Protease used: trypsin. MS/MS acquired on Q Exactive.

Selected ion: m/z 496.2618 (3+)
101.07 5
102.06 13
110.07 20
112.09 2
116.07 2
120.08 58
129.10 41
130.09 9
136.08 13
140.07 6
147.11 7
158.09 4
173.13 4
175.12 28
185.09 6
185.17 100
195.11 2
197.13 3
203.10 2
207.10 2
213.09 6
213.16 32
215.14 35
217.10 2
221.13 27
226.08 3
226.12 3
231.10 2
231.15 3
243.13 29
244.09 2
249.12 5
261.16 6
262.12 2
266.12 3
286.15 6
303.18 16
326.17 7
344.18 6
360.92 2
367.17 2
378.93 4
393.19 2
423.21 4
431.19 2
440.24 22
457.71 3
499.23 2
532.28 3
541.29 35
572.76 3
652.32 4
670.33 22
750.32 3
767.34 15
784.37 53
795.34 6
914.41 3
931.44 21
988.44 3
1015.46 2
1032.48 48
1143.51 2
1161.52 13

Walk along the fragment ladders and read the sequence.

Precursor m/z = 496.2618, charge = 3+, neutral mass = 1485.764 Da.

y ladder (C-terminus first), start = water + proton (19.018):
y1 175.12: +156.10 = R
y2 303.18: +128.06 = Q
y3 440.24: +137.06 = H
y4 541.29: +101.05 = T
y5 670.33: +129.04 = E
y6 784.37: +114.04 = N
y7 931.44: +147.07 = F
y8 1032.48: +101.04 = T
y9 1161.52: +129.04 = E
Interval from the last y ion to the full peptide (MH+): 325.25 = an unresolved gap

Partial sequence: [325.25]ETFNETHQR.

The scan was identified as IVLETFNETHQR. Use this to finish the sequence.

IVL weighs 325.237, for the gap of 325.25.
Peptide mass: 1485.758 Da (calculated).

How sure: 99%
Ions assigned: {"immonium Q": 101.07, "immonium E": 102.06, "immonium H": 110.07, "immonium R-NH3": 112.09, "immonium F": 120.08, "y1-NH3": 158.09, "y1": 175.12, "a2": 185.17, "internal ET-CO": 203.10, "internal ET-H2O": 213.09, "b2": 213.16, "internal LE-CO": 215.14, "internal TF-CO": 221.13, "internal NE-H2O": 226.08, "internal ET": 231.10, "internal LE": 243.13, "internal NE": 244.09, "internal TF": 249.12, "internal FN": 262.12, "internal HQ": 266.12, "y2-NH3": 286.15, "y2": 303.18, "internal LET-H2O": 326.17, "internal LET": 344.18, "internal THQ": 367.17, "y3-NH3": 423.21, "y3": 440.24, "y7-NH3++": 457.71, "y4": 541.29, "y9-NH3++": 572.76, "y5-H2O": 652.32, "y5": 670.33, "y6-NH3": 767.34, "y6": 784.37, "y7-NH3": 914.41, "y7": 931.44, "y8-NH3": 1015.46, "y8": 1032.48, "y9-H2O": 1143.51, "y9": 1161.52}